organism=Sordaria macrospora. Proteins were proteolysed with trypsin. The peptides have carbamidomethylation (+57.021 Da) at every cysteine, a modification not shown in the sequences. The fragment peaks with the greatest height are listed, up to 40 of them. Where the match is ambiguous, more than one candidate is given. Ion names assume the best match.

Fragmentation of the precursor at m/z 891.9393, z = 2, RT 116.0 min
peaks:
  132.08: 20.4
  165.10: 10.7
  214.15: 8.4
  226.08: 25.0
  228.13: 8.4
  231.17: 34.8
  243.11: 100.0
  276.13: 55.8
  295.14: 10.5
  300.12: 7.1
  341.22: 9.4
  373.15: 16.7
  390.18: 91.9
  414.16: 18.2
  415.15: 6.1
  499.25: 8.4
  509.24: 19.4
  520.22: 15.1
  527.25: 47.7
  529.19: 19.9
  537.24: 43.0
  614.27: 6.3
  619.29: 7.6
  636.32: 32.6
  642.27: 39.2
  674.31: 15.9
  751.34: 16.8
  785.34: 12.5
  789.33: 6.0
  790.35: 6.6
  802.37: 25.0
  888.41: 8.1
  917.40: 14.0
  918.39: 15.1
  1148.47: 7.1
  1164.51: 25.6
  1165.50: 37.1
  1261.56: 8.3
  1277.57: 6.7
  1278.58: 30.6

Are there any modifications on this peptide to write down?
None to report.

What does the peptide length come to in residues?
It contains 15 residues.

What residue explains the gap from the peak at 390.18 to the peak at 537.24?
A residue mass of 147.07, that of phenylalanine (F), matches the observed gap of 147.06.

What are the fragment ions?
231.17 = y2; 243.11 = b2; 390.18 = b3; 537.24 = b4; 636.32 = b5; 751.34 = b6; 1277.57 = b11; 341.22 = y3-H2O; 226.08 = b2-NH3; 373.15 = b3-NH3; 520.22 = b4-NH3; 619.29 = b5-NH3; 918.39 = b8-NH3; 228.13 = internal NI; 276.13 = internal QF; 295.14 = internal FF; 300.12 = internal DPS; 414.16 = internal PSDN; 527.25 = internal PSDNI; 674.31 = internal PSDNIF

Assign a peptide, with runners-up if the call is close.
NQFFVDPSDNIFQIV
How sure: 99%

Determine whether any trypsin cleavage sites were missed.
Missed cleavages: none.

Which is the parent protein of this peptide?
1,3-beta-glucanosyltransferase (SMACR_06772, A0A8S8ZPZ2), residues 25 to 39.